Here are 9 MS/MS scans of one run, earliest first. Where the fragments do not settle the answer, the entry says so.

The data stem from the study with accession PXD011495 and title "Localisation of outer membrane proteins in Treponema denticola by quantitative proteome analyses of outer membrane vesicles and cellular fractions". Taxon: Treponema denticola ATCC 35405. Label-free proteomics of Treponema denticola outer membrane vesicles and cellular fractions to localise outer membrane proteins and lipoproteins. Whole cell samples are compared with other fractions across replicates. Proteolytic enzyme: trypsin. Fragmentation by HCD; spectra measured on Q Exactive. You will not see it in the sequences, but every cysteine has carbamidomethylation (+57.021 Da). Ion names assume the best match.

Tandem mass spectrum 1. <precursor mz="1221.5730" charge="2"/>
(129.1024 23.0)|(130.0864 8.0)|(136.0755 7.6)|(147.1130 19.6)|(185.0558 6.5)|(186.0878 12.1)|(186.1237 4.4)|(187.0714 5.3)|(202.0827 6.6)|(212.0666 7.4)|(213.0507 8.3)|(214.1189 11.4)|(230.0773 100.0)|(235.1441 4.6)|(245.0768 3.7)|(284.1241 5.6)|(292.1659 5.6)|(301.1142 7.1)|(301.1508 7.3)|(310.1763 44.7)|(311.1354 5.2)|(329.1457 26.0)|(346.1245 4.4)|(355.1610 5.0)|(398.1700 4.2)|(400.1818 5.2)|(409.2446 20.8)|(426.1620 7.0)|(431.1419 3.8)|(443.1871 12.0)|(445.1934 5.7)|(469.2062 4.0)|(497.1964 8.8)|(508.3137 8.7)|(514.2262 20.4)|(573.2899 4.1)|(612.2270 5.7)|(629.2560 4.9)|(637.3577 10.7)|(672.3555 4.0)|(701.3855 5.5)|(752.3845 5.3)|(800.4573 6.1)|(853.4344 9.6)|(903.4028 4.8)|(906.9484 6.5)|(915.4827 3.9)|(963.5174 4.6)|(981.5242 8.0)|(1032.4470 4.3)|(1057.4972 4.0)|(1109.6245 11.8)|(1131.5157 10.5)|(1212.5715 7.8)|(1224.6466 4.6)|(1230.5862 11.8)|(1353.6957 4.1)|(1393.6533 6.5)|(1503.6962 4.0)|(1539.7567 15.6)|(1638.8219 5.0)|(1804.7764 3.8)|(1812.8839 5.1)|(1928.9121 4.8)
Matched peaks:
* 230.0773 = b2
* 310.1763 = y2
* 329.1457 = b3
* 129.1024 = y1-H2O
* 409.2446 = y3
* 514.2262 = b5
* 147.1130 = y1
* 1539.7567 = y13
* 186.0878 = NA internal
* 443.1871 = b4
* 1109.6245 = y9
* 214.1189 = NV internal
* 637.3577 = y5
* 853.4344 = y7
* 497.1964 = b5-NH3
* 508.3137 = y4
* 213.0507 = b2-NH3
* 130.0864 = y1-NH3
* 981.5242 = y8
* 136.0755 = imm. Y
* 212.0666 = b2-H2O
* 301.1508 = a3
* 301.1142 = NAD internal
* 426.1620 = b4-NH3
* 202.0827 = a2
* 906.9484 = y16^2
* 445.1934 = TDEV internal
* 612.2270 = b6-NH3
* 292.1659 = y2-H2O
* 752.3845 = y6
* 187.0714 = AD internal
* 400.1818 = VNAD internal
* 311.1354 = b3-H2O
* 1812.8839 = y16
* 1638.8219 = y14
* 629.2560 = b6
* 1224.6466 = y10
* 963.5174 = y8-H2O
* 346.1245 = TDE internal
* 186.1237 = NV-CO internal
* 1353.6957 = y11
* 431.1419 = GEED internal
* 1804.7764 = b17
* 245.0768 = ED internal
Interpretation: DNVNADSSVGEEDKKTDEVVYK with an M+1 precursor (99%)
Modifications: none; Bond coverage: 18 of 21; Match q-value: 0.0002; Taxon: Treponema denticola; Measured neutral mass: 2441.131 Da (M+1 peak); Order not fixed by the main ion series: D1-N2, G10-E11

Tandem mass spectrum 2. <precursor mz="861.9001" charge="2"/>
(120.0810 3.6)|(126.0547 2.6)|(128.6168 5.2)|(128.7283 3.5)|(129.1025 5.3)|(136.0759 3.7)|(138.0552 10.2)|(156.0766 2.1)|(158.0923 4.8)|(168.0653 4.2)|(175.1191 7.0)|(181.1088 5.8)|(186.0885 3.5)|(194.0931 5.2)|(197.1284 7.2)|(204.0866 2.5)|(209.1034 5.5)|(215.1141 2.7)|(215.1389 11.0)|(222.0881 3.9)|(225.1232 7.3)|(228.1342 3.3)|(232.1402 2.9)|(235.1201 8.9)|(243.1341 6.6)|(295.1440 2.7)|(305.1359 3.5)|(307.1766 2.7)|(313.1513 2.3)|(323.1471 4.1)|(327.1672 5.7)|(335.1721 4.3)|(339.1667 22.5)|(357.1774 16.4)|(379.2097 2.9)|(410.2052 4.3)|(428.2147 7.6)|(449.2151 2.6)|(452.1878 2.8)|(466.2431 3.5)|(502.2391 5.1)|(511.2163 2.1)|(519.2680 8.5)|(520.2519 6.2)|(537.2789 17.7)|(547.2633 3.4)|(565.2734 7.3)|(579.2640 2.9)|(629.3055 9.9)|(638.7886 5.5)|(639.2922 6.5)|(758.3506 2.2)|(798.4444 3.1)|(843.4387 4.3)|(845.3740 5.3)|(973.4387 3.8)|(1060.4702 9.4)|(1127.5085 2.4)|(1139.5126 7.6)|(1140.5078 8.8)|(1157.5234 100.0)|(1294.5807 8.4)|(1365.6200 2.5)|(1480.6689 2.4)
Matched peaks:
* 1157.5234 = y10
* 339.1667 = b3-H2O
* 537.2789 = a5
* 357.1774 = b3
* 215.1389 = a2
* 629.3055 = y5
* 1060.4702 = y9
* 235.1201 = HP internal
* 1140.5078 = y10-H2O 13C
* 1294.5807 = y11
* 1139.5126 = y10-H2O
* 428.2147 = b4
* 565.2734 = b5
* 225.1232 = b2-H2O
* 175.1191 = y1
* 243.1341 = b2
* 639.2922 = y11-H2O^2 13C
* 181.1088 = AH-CO internal
* 209.1034 = AH internal
* 638.7886 = y11-H2O^2
* 845.3740 = y7
* 158.0923 = y1-NH3
* 410.2052 = b4-H2O
* 323.1471 = NAH internal
* 973.4387 = y8
* 136.0759 = imm. Y
* 120.0810 = imm. F
* 186.0885 = NA internal
* 466.2431 = y4
* 547.2633 = b5-H2O
* 228.1342 = IN internal
* 232.1402 = y2
* 579.2640 = y10^2
* 379.2097 = y3
* 215.1141 = y2-NH3
* 449.2151 = y4-NH3
* 1365.6200 = y12
* 313.1513 = PSQ internal
* 758.3506 = y6
Interpretation: EINAHPSQSEYSFGR with an M+1 precursor (99%)
Modifications: none; Bond coverage: 13 of 14; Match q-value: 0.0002; Taxon: Treponema denticola; Measured neutral mass: 1721.786 Da (M+1 peak); Order not fixed by the main ion series: E1-I2

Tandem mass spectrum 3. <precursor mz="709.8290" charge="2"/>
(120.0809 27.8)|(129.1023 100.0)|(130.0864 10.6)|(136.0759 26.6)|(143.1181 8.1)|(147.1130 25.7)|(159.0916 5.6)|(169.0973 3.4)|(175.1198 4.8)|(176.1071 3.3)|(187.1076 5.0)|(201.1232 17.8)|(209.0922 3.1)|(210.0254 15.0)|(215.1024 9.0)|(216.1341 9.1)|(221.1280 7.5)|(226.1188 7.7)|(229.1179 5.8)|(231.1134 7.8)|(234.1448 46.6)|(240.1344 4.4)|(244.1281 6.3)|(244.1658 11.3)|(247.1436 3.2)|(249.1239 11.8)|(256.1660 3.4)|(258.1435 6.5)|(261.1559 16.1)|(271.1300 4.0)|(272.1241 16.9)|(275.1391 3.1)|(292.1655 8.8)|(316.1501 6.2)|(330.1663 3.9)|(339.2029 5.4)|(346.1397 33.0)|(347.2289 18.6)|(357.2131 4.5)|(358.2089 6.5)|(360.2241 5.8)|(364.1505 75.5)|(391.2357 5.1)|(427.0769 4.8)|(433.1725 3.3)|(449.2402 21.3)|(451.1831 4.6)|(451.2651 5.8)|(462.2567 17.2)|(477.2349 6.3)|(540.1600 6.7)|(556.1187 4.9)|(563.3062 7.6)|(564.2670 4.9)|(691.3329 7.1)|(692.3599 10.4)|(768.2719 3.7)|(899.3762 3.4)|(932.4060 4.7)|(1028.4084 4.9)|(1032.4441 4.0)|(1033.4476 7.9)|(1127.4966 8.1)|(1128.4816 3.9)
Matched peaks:
* 129.1023 = y1-H2O
* 147.1130 = y1
* 272.1241 = b3
* 244.1658 = y2
* 130.0864 = y1-NH3
* 215.1024 = b2
* 1033.4476 = y9 13C
* 358.2089 = y3
* 244.1281 = a3
* 187.1076 = a2
* 564.2670 = y10-H2O^2
* 1032.4441 = y9
Interpretation: VDGITDDDVENPK with an M+2 precursor (70%)
Measured neutral mass: 1417.643 Da (M+2 peak)

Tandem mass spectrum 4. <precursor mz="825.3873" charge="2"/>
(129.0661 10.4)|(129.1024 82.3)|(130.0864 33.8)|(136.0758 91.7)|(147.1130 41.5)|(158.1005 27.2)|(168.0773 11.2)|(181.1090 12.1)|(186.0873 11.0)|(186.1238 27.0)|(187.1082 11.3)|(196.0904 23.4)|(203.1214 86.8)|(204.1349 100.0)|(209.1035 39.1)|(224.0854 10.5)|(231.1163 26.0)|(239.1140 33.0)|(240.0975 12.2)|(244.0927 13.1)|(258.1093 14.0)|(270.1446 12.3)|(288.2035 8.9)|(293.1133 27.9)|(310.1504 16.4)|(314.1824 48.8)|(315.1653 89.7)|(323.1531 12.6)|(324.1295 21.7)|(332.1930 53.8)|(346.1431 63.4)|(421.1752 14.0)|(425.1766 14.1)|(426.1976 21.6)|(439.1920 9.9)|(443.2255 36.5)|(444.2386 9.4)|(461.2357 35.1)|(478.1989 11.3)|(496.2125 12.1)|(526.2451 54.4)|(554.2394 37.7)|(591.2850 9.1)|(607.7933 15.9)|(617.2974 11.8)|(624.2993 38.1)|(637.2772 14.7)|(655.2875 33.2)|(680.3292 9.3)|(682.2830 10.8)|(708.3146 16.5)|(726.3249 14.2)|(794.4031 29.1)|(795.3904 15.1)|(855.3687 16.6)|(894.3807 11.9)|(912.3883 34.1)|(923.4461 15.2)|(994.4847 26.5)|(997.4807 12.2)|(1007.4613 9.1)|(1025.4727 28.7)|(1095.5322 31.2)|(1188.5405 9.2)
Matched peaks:
* 204.1349 = y2
* 136.0758 = imm. Y
* 315.1653 = y3-NH3
* 203.1214 = a2
* 129.1024 = y1-H2O
* 346.1431 = b3
* 526.2451 = a5
* 332.1930 = y3
* 314.1824 = y3-H2O
* 147.1130 = y1
* 209.1035 = AH internal
* 624.2993 = y5
* 554.2394 = b5
* 443.2255 = y4-H2O
* 461.2357 = y4
* 912.3883 = b9
* 130.0864 = y1-NH3
* 655.2875 = b6
* 239.1140 = HT internal
* 1095.5322 = y10
* 794.4031 = y7
* 1025.4727 = b10
* 293.1133 = YE internal
* 186.1238 = y2-H2O
* 994.4847 = y9
* 231.1163 = b2
* 324.1295 = DAH internal
* 855.3687 = b8
* 708.3146 = b7-H2O
* 310.1504 = AHT internal
* 607.7933 = y11-H2O^2
* 923.4461 = y8
* 637.2772 = b6-H2O
* 726.3249 = b7
* 425.1766 = DAHT internal
* 421.1752 = YEQ internal
* 258.1093 = EQ internal
* 240.0975 = EQ-H2O internal
* 997.4807 = a10
* 181.1090 = AH-CO internal
* 894.3807 = b9-H2O
* 187.1082 = y2-NH3
* 186.0873 = QG internal
* 439.1920 = HTAE internal
* 1188.5405 = b11
* 1007.4613 = b10-H2O
Interpretation: MVDAHTAEGLYEQGK with an M+1 precursor (99%)
Modifications: none; Bond coverage: 12 of 14; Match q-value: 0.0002; Taxon: Treponema denticola; Measured neutral mass: 1648.760 Da (M+1 peak); Order not fixed by the main ion series: M1-V2, A4-H5

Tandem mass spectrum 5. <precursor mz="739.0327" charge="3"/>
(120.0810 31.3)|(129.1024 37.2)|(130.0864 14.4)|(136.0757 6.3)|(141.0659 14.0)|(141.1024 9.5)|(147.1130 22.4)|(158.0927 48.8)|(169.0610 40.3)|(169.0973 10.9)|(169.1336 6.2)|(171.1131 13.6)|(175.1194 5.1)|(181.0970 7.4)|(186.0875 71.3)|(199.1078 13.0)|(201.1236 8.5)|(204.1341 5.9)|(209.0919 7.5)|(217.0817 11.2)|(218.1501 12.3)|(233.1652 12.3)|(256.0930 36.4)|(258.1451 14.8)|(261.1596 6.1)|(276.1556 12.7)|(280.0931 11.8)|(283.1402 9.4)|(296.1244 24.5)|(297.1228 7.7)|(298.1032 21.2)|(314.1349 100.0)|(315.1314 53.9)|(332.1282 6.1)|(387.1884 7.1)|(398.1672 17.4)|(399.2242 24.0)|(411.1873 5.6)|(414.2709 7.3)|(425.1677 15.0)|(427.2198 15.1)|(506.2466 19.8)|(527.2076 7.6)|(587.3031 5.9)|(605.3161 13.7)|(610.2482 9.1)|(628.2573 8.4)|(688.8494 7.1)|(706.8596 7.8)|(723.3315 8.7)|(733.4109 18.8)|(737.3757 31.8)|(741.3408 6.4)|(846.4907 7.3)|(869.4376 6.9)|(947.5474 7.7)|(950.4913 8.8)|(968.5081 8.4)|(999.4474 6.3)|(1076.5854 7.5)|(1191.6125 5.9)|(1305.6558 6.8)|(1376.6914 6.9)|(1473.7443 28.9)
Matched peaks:
* 314.1349 = PTD internal
* 186.0875 = b2
* 315.1314 = b3
* 158.0927 = a2
* 169.0610 = b2-NH3
* 129.1024 = y1-H2O
* 737.3757 = y13^2
* 1473.7443 = y13
* 296.1244 = PTD-H2O internal
* 147.1130 = y1
* 298.1032 = b3-NH3
* 506.2466 = y4
* 733.4109 = y6
* 398.1672 = PAND internal
* 427.2198 = PTDL internal
* 258.1451 = y2-H2O
* 130.0864 = y1-NH3
* 605.3161 = y5
* 171.1131 = PT-CO internal
* 199.1078 = PT internal
* 276.1556 = y2
* 217.0817 = TD internal
* 169.0973 = PA internal
* 141.1024 = PA-CO internal
* 283.1402 = PAN internal
* 610.2482 = b6-H2O
* 723.3315 = b7-H2O
* 201.1236 = VT internal
* 628.2573 = b6
* 297.1228 = b3-H2O
* 947.5474 = y8
* 527.2076 = PANDE internal
* 1076.5854 = y9
* 181.0970 = PT-H2O internal
* 846.4907 = y7
* 387.1884 = y3-H2O
* 688.8494 = y12^2
* 1376.6914 = y12
* 1305.6558 = y11
* 741.3408 = b7
* 587.3031 = y5-H2O
* 1191.6125 = y10
Interpretation: NAEPTDLPANDETIKVTEEK with an M+1 precursor (99%)
Modifications: none; Bond coverage: 15 of 19; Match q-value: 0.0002; Taxon: Treponema denticola; Measured neutral mass: 2214.076 Da (M+1 peak); Order not fixed by the main ion series: N1-A2, P4-D6, T17-E18

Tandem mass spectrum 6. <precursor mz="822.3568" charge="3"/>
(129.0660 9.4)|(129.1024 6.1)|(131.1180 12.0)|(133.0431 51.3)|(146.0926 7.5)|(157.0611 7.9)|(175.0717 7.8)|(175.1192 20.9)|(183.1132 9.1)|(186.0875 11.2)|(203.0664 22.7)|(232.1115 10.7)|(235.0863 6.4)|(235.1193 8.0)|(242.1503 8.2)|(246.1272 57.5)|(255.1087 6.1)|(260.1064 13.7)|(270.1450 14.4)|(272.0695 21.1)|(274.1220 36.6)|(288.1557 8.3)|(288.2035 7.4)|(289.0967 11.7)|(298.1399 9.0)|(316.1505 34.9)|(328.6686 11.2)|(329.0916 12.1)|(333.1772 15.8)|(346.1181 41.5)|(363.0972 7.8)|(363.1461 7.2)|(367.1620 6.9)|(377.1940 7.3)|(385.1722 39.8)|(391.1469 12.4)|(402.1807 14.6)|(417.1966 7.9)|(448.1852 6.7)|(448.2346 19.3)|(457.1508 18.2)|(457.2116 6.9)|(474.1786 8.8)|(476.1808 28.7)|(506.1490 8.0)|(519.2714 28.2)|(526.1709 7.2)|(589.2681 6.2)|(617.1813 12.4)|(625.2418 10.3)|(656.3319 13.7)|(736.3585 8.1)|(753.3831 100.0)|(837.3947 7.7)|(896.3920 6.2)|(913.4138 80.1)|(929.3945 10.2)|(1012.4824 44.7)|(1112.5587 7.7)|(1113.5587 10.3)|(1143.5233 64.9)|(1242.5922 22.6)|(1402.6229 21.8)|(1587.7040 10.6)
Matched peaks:
* 753.3831 = y6
* 913.4138 = y7
* 1143.5233 = y9
* 246.1272 = IC-CO internal
* 133.0431 = imm. C(cam)
* 1012.4824 = y8
* 346.1181 = QCG internal
* 274.1220 = IC internal
* 316.1505 = b3
* 476.1808 = b4
* 519.2714 = y4
* 203.0664 = b2
* 1242.5922 = y10
* 1402.6229 = y11
* 175.1192 = y1
* 448.2346 = y3
* 402.1807 = CIQ internal
* 656.3319 = y5
* 260.1064 = CV internal
* 391.1469 = CVM internal
* 289.0967 = QC internal
* 186.0875 = GQ internal
* 328.6686 = y5^2
* 232.1115 = CV-CO internal
* 1587.7040 = y13
* 298.1399 = b3-H2O
* 474.1786 = QCGQ internal
* 288.1557 = a3
* 242.1503 = IQ internal
* 736.3585 = y6-NH3
* 506.1490 = CGQC internal
* 235.1193 = PH internal
* 175.0717 = a2
* 288.2035 = y2
* 377.1940 = y6^2
* 457.2116 = y7^2
* 448.1852 = a4
* 589.2681 = b5
* 896.3920 = y7-NH3
Interpretation: SDICIQCGQCVMVCPHACIR with an M+1 precursor (99%)
Modifications: only the fixed ones; Bond coverage: 16 of 19; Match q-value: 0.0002; Taxon: Treponema denticola; Measured neutral mass: 2464.049 Da (M+1 peak); Order not fixed by the main ion series: S1-D2, Q6-C7, G8-Q9

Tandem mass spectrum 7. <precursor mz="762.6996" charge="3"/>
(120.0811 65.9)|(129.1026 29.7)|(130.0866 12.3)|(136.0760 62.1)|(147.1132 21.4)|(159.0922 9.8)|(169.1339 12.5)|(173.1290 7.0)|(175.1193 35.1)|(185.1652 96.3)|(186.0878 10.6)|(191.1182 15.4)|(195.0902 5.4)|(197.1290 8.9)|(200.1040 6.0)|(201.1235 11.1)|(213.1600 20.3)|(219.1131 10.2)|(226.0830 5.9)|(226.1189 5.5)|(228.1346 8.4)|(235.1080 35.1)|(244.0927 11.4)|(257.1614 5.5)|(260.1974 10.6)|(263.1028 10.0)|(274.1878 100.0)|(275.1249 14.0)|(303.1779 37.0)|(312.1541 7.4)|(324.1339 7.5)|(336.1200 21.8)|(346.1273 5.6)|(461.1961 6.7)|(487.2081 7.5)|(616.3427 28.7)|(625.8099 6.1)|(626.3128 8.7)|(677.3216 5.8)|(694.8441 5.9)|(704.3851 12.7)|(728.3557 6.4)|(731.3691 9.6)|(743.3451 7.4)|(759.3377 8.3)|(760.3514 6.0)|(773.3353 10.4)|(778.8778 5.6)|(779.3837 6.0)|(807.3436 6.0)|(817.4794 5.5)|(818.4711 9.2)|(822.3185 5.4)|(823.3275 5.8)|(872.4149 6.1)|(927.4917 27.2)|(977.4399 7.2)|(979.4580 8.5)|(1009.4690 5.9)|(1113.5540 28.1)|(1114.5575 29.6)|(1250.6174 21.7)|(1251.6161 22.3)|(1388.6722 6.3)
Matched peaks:
* 274.1878 = y2
* 185.1652 = a2
* 136.0760 = imm. Y
* 175.1193 = y1
* 1114.5575 = y10 13C
* 616.3427 = y5
* 1113.5540 = y10
* 927.4917 = y8
* 1251.6161 = y11 13C
* 336.1200 = DGY internal
* 1250.6174 = y11
* 213.1600 = b2
* 275.1249 = HH internal
* 169.1339 = PV-CO internal
* 159.0922 = imm. W
* 731.3691 = y6
* 197.1290 = PV internal
* 626.3128 = y11^2 13C
* 228.1346 = LN internal
* 487.2081 = YWH internal
* 312.1541 = PVD internal
* 625.8099 = y11^2
* 257.1614 = y2-NH3
Interpretation: LVDGYYWHHGEPVDLNDVR with an M+2 precursor (90%)
Modifications: none; Bond coverage: 8 of 18; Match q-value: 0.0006; Taxon: Treponema denticola; Measured neutral mass: 2285.077 Da (M+2 peak); Order not fixed by the main ion series: L1-V2, D3-H8, G10-E11, P12-V13, L15-D17

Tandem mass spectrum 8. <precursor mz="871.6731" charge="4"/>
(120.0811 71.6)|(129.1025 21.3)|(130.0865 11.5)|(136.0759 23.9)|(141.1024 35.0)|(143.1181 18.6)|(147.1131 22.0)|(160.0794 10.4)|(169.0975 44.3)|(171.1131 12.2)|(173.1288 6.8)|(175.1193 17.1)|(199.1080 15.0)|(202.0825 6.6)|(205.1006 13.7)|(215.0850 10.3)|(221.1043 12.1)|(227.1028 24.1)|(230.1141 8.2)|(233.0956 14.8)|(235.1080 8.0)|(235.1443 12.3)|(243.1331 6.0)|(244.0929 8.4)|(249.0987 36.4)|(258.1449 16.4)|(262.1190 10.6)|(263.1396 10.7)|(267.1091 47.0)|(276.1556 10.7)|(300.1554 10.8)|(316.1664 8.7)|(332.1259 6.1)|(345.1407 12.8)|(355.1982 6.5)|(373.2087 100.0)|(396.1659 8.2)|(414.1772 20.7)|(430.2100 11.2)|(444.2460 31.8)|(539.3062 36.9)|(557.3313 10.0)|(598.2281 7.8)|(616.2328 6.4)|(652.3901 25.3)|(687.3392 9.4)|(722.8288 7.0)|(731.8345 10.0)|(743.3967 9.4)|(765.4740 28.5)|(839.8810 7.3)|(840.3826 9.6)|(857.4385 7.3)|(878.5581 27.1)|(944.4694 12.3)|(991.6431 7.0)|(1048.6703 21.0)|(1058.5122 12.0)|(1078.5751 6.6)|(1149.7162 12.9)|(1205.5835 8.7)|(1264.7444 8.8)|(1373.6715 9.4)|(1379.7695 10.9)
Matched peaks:
* 373.2087 = y3
* 120.0811 = imm. F
* 267.1091 = b2
* 169.0975 = PA internal
* 249.0987 = b2-H2O
* 141.1024 = PA-CO internal
* 444.2460 = y4
* 227.1028 = EP internal
* 147.1131 = y1
* 129.1025 = y1-H2O
* 414.1772 = b3
* 143.1181 = LG-CO internal
* 258.1449 = y2-H2O
* 199.1080 = EP-CO internal
* 345.1407 = TQD internal
* 944.4694 = y9
* 171.1131 = LG internal
* 1058.5122 = y10
* 130.0865 = y1-NH3
* 430.2100 = PAFN internal
* 300.1554 = GLE internal
* 276.1556 = y2
* 262.1190 = FN internal
* 731.8345 = b12^2
* 557.3313 = y5
* 840.3826 = b14-H2O^2 13C
* 743.3967 = y7
* 1373.6715 = y13
* 687.3392 = y13^2
* 316.1664 = PAF internal
* 1205.5835 = y11
* 244.0929 = QD internal
* 396.1659 = b3-H2O
* 230.1141 = TQ internal
* 235.1080 = FS internal
* 598.2281 = b5-H2O
* 839.8810 = b14-H2O^2
* 857.4385 = y8
* 722.8288 = b12-H2O^2
* 202.0825 = NS internal
* 355.1982 = y3-H2O
* 616.2328 = b5
* 243.1331 = LE internal
Interpretation: EHFSDKFNLTQDFSLGLEPAFNSNGELAPEK with an M+2 precursor (99%)
Modifications: none; Bond coverage: 15 of 30; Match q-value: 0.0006; Taxon: Treponema denticola; Measured neutral mass: 3482.663 Da (M+2 peak); Order not fixed by the main ion series: E1-H2, S4-D5, K6-D12, F13-E18, P19-A20, G25-E26

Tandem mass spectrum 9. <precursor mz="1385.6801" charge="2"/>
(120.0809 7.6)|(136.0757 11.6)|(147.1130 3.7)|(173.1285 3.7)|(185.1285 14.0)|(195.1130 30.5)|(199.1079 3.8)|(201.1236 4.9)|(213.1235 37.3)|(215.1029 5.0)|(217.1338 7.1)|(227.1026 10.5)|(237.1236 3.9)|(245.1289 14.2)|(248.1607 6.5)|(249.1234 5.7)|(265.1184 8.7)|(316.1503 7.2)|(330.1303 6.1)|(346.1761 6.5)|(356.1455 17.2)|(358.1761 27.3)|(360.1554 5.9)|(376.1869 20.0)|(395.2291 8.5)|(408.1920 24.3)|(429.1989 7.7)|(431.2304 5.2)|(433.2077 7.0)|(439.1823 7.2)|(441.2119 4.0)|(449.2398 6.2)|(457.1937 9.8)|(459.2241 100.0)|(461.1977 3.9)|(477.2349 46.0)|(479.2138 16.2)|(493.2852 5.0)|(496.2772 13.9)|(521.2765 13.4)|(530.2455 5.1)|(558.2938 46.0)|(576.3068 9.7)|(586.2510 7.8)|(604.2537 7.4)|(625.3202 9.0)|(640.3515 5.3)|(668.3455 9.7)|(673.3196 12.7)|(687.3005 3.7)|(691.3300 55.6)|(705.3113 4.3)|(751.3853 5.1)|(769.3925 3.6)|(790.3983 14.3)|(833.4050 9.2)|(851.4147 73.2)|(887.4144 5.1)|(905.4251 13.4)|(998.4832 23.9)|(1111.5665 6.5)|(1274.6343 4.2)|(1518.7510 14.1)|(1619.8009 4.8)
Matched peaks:
* 459.2241 = b4-H2O
* 851.4147 = y7
* 691.3300 = b6
* 477.2349 = b4
* 558.2938 = b5-H2O
* 213.1235 = b2
* 195.1130 = b2-H2O
* 358.1761 = b3-H2O
* 408.1920 = PFY internal
* 998.4832 = y8
* 376.1869 = b3
* 356.1455 = PEE internal
* 479.2138 = YTVD internal
* 790.3983 = b7
* 245.1289 = PF internal
* 1518.7510 = y12
* 185.1285 = a2
* 496.2772 = y4
* 521.2765 = PFYL internal
* 905.4251 = b8
* 673.3196 = b6-H2O
* 136.0757 = imm. Y
* 227.1026 = PE internal
* 457.1937 = PEET internal
* 576.3068 = b5
* 668.3455 = PFYLF internal
* 833.4050 = y7-H2O
* 625.3202 = y5
* 265.1184 = YT internal
* 395.2291 = y3
* 429.1989 = VDVD internal
* 120.0809 = imm. F
* 316.1503 = TVD internal
* 217.1338 = PF-CO internal
* 248.1607 = y2
* 346.1761 = FTP internal
* 1111.5665 = y9
* 449.2398 = a4
* 330.1303 = DVD internal
* 249.1234 = FT internal
* 887.4144 = b8-H2O
* 215.1029 = VD internal
* 201.1236 = TV internal
* 1619.8009 = y13
* 705.3113 = PEETFT internal
* 1274.6343 = y10
* 237.1236 = YT-CO internal
* 199.1079 = TP internal
* 147.1130 = y1
* 173.1285 = TV-CO internal
Interpretation: [Delta:H(2)C(2)]-VSYTVDVDVFTPFYLFPEETFTK (90%)
Modifications: an acetaldehyde adduct on the N-terminus; Mass error: -0.3 ppm; Bond coverage: 18 of 22; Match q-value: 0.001; Taxon: Treponema denticola; Measured neutral mass: 2769.346 Da; Order not fixed by the main ion series: V1-S2, V9-F10, P12-F13, P17-E18